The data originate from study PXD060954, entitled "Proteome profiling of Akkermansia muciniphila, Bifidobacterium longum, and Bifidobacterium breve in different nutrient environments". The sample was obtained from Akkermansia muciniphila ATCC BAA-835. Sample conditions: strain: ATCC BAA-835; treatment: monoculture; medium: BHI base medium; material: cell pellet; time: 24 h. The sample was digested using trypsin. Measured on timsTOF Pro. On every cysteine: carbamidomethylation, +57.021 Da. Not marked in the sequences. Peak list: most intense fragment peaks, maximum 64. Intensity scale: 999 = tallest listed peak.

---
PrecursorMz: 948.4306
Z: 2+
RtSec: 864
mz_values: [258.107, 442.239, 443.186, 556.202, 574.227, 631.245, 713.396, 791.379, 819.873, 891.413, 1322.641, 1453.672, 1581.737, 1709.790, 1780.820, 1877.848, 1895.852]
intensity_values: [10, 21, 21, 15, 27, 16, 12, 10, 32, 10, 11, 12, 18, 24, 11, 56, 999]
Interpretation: DAAGQMGPYEYSLAHTGK, firm, 99%
Modifications: none | Error: -2.8 ppm | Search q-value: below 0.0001 | Protein match: Nickel-dependent hydrogenase large subunit (Amuc_2129, B2UPR0) | Location: 525-542
Labelled peaks:
- 1895.85: prec
- 819.87: y15²⁺
- 574.23: b6
- 1709.79: y16
- 442.24: y4
- 443.19: b5
- 1581.74: y14
- 631.25: b7
- 713.40: y7
- 1453.67: y13
- 1780.82: y17
- 1322.64: y12
- 258.11: b3
- 791.38: y14²⁺